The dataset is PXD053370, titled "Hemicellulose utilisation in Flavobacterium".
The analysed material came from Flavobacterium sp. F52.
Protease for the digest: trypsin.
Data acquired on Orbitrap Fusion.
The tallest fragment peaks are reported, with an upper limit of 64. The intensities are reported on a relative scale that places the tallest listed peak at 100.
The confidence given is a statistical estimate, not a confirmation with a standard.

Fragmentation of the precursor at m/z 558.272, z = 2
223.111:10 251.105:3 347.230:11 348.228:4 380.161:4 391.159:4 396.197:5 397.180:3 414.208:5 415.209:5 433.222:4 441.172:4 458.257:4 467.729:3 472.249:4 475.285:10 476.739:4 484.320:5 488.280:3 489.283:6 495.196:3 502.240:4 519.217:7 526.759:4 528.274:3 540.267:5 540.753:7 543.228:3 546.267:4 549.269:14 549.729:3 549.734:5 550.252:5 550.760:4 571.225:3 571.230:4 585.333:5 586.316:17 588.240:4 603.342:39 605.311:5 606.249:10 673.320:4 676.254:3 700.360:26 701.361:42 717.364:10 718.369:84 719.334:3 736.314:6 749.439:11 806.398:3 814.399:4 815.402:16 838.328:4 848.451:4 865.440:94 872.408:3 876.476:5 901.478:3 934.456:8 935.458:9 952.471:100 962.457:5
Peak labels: 347.23 = y3 +SLK, 475.29 = y4 +Q, 603.34 = y5 +Q, 718.37 = y6 +D, 865.44 = y7 +F, 433.22 = y7^2, 952.47 = y8 +S, 476.74 = y8^2, 251.11 = b2 +YS, 458.26 = y4-NH3, 585.33 = y5-H2O, 586.32 = y5-NH3, 700.36 = y6-H2O, 934.46 = y8-H2O, 935.46 = y8-NH3, 467.73 = y8-H2O^2, 380.16 = b3-H2O, 838.33 = b7-H2O, 223.11 = a2, 549.27 = p-H2O^2, 391.16 = internal FDQ, 519.22 = internal FDQQ
Assignment: YSFDQQSLK
Confidence: high
Modifications: none | Elemental formula: C50H74N12O17 | Intensity explained: 66% | Backbone bonds with an ion: 6 of 8 | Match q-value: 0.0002 | Precursor neutral mass: 1114.529 Da | Order not shown by the fragments: S7-K9